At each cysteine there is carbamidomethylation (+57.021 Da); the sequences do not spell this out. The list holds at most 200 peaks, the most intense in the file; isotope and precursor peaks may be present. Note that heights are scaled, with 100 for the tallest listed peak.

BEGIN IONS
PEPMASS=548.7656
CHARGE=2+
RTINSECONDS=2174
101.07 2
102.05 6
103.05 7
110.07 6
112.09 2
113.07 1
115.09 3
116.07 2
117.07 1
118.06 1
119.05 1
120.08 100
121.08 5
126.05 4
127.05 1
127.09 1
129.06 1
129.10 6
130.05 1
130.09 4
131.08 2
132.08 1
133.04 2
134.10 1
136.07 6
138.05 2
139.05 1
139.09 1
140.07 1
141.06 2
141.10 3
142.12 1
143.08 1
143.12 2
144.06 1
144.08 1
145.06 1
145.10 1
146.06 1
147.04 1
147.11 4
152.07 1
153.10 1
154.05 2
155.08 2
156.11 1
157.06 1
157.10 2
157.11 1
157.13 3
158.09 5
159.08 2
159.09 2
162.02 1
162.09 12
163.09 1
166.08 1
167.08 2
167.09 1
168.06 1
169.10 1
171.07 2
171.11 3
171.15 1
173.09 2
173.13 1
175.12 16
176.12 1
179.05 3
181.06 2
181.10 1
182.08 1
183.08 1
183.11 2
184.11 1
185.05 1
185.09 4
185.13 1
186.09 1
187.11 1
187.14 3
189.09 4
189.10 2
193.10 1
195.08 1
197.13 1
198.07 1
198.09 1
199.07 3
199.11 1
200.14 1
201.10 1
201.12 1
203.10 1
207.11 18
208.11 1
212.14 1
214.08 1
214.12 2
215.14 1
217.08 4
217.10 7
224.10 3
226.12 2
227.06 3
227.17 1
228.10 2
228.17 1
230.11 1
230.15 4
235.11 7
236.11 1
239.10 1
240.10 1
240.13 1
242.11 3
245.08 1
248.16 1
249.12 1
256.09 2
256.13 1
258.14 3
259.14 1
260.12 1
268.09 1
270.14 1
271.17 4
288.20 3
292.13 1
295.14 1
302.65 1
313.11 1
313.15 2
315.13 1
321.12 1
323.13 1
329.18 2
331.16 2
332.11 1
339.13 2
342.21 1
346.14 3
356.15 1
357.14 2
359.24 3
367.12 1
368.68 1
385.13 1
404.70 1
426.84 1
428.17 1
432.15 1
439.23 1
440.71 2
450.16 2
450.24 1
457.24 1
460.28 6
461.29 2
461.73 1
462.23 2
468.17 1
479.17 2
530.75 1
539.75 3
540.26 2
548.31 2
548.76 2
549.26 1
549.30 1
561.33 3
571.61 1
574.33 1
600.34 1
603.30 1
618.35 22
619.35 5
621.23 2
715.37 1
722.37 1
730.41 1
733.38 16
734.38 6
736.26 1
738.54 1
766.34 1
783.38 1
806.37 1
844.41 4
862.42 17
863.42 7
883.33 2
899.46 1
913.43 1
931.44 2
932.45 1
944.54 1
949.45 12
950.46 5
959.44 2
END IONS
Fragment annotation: 120.08 imm(F), 618.35 y(6), 207.11 a(2), 862.42 y(8), 175.12 y(1), 733.38 y(7), 949.45 y(9), 217.10 b(2)-H2O, 235.11 b(2), 863.42 y(8) isotope, 460.28 y(4), 102.05 imm(E), 734.38 y(7) isotope, 619.35 y(6) isotope, 121.08 imm(F) isotope, 950.46 y(9) isotope, 158.09 y(1)-NH3, 189.09 internal SE-CO, 217.08 internal SE, 185.09 internal TT-H2O, 844.41 y(8)-H2O, 271.17 y(2)-NH3, 359.24 y(3), 561.33 y(5), 242.11 internal GTT-H2O, 199.07 internal SE-H2O, 539.75 p-H2O++, 227.06 internal ED-H2O, 288.20 y(2), 346.14 b(3)-H2O, 157.13 internal AI-CO, 112.09 imm(R-NH3), 548.76 p++, 479.17 b(4), 173.09 internal TA, 159.08 internal GT, 461.29 y(4) isotope, 931.44 y(9)-H2O, 331.16 internal GTTA, 540.26 p-H2O++ isotope, 155.08 internal TA-H2O, 131.08 internal GT-CO, 141.06 internal GT-H2O, 600.34 y(6)-H2O, 145.10 internal TA-CO, 208.11 a(2) isotope, 549.26 p++ isotope, 185.13 internal AI, 245.08 internal ED, 715.37 y(7)-H2O, 332.11 internal SED, 203.10 internal TT, 157.11 y(1)-H2O, 236.11 b(2) isotope, 342.21 y(3)-NH3, 176.12 y(1) isotope, 260.12 internal GTT
Sequence: FSEDGTTAIR, probability 99%
Mods: none; Explained intensity: 61%; Bond coverage: 9 of 9; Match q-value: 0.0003; Protein match: Prolyl endopeptidase (Bm9037, A0A0J9XPQ6); Residues: 189-198; Protein's organism: Brugia malayi; Order not shown by the fragments: none

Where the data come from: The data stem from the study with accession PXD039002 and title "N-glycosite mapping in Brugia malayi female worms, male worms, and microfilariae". Organism of origin: Brugia malayi. Conditions of this sample: material: microfilariae; time: microfilariae; treatment: PNGase F deglycosylation in 18O water; extract: total tryptic peptides (no enrichment). The proteins were cleaved with trypsin. The peptide ions were fragmented by HCD; the mass spectrometer was Q Exactive.